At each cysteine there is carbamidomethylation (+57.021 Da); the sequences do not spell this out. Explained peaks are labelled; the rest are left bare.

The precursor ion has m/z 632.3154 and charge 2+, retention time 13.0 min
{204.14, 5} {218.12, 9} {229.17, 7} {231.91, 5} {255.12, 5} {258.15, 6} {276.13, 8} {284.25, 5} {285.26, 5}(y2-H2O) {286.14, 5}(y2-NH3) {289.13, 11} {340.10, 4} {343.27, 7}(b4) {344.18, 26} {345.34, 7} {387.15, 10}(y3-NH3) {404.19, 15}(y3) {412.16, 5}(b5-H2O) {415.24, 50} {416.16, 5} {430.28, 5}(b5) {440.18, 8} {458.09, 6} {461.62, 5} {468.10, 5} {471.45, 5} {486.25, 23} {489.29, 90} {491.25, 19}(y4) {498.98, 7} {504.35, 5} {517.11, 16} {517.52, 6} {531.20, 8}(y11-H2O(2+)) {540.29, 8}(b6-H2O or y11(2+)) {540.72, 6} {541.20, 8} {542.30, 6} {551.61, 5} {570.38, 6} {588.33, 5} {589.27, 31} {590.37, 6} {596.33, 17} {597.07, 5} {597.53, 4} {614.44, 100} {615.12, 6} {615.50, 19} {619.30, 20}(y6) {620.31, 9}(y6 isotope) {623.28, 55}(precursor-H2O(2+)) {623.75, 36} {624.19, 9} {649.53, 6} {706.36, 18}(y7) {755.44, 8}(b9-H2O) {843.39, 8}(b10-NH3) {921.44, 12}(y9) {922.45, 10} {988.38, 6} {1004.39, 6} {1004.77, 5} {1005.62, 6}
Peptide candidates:
1. LASASQSGASTQR, firm
PTMs: none; Formula: C49H86N18O21; Theoretical neutral mass: 1262.6215 Da; Intensity explained: 26%; Protein match: Sideroflexin (AB1Y20_009219, A0AB34K1H8); Protein positions: 227-239; Taxon: Prymnesium parvum; Precursor neutral mass: 1262.616 Da; Stretches of unproven order: L1-A4, G8-A9, T11-R13

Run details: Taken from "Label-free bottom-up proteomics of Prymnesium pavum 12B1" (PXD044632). Species of origin: Prymnesium parvum. The sample: strain: 12B1; material: lyophilized cell pellet; extract: tryptic peptides (urea/SDS lysate). Digestion enzyme: trypsin. Data were collected with CID fragmentation on Orbitrap Fusion. Low-resolution MS/MS; allow 0.5 m/z on fragment masses.